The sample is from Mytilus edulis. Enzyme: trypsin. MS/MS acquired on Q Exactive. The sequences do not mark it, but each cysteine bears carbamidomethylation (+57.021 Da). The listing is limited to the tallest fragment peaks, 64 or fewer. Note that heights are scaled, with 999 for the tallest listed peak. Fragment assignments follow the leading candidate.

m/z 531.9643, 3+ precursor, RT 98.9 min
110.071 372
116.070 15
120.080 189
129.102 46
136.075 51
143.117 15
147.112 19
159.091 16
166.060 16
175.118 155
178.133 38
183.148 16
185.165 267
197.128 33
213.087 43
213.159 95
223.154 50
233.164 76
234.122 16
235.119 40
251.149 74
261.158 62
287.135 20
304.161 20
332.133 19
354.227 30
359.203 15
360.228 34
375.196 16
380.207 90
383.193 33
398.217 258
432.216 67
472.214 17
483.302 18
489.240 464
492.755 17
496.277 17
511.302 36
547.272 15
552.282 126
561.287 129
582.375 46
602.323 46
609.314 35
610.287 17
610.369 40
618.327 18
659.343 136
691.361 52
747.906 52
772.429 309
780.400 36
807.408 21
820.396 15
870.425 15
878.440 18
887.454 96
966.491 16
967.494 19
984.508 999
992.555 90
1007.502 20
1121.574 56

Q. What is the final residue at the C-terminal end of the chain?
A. That is arginine (R).

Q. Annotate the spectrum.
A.
110.07: Imm-H
120.08: Imm-F
175.12: y1
185.17: a2
213.09: int(PD)
213.16: b2
223.15: int(LH-CO)
233.16: int(LF-CO)
235.12: int(HP)
251.15: int(LH)
261.16: int(LF)
287.14: y2-NH3
304.16: y2
360.23: b3
375.20: y3
383.19: int(PDLG)
398.22: int(FLH)
432.22: y4
472.21: y5-NH3
489.24: y5
492.76: y10 2+
496.28: int(PDLGI)
511.30: int(LFLH)
552.28: y11-H2O 2+
561.29: y11 2+
582.38: a5
602.32: y6
609.31: y12-NH3 2+
610.37: b5
659.34: y7
691.36: y13 2+
747.91: y14 2+
772.43: y8
870.43: y9-NH3
887.45: y9
966.49: y10-H2O
967.49: y10-NH3
984.51: y10
992.56: b9
1121.57: y11

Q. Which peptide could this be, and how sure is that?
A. VLFLHPDLGIGGAER
Probability: 0.99
Competing matches: none close

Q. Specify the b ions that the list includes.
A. b2, b3, b5 and b9.

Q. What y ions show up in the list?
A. y1, y2, y3, y4, y5, y6, y7, y8, y9, y10, y11, y13 and y14.